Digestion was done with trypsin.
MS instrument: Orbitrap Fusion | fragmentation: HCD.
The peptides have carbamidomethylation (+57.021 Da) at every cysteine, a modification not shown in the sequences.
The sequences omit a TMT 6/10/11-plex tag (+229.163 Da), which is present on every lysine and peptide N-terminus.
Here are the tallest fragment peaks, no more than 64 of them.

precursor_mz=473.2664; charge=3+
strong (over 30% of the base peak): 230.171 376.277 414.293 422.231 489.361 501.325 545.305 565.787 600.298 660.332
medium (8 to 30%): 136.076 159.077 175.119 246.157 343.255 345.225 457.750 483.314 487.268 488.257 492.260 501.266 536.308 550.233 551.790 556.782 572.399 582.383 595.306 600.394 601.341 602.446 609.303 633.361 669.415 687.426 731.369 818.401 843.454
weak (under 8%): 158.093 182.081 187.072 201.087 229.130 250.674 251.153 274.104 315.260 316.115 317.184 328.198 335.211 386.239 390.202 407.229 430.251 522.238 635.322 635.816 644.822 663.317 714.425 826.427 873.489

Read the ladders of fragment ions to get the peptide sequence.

Precursor m/z 473.2664 at 3+ works out to 1416.777 Da neutral mass.

y ladder, starting at 19.018 for water plus a proton, read from the C-terminus:
y1 175.119: +156.101 = R
y2 246.157: +71.038 = A
y3 345.225: +99.068 = V
y5 545.305: +200.080 = possibly A + E
y6 660.332: +115.027 = D
y7 731.369: +71.037 = A
y8 818.401: +87.032 = S
Gap from the last y ion to MH+: 599.38 = a gap (residues unknown)

b ions: N-terminus first, starting mass one proton (1.007):
b1 343.255: +342.248 = L/I with the terminal +229.16
b2 414.293: +71.038 = A
b3 501.325: +87.032 = S
b4 600.394: +99.069 = V
b5 687.426: +87.032 = S
b? 873.489: +186.063 = possibly W, or A + D, or E + G

From these steps alone: LASVSAD<200.080>VAR. L is written for L/I.

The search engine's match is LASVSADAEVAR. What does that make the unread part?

The gap of 200.080 is AE, calculated 200.080.
The whole peptide comes to 1416.778 Da, against 1416.777 measured.

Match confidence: near certain, 99%
Interpreted peaks: {"158.093": "y1-NH3", "175.119": "y1", "229.130": "y2-NH3", "230.171": "whole tag", "246.157": "y2", "274.104": "internal SAD", "315.260": "a1", "316.115": "internal DAE", "328.198": "y3-NH3", "343.255": "b1", "345.225": "y3", "414.293": "b2", "483.314": "b3-H2O", "501.325": "b3", "545.305": "y5", "572.399": "a4", "582.383": "b4-H2O", "600.394": "b4", "660.332": "y6", "669.415": "b5-H2O", "687.426": "b5", "731.369": "y7", "818.401": "y8", "873.489": "b7"}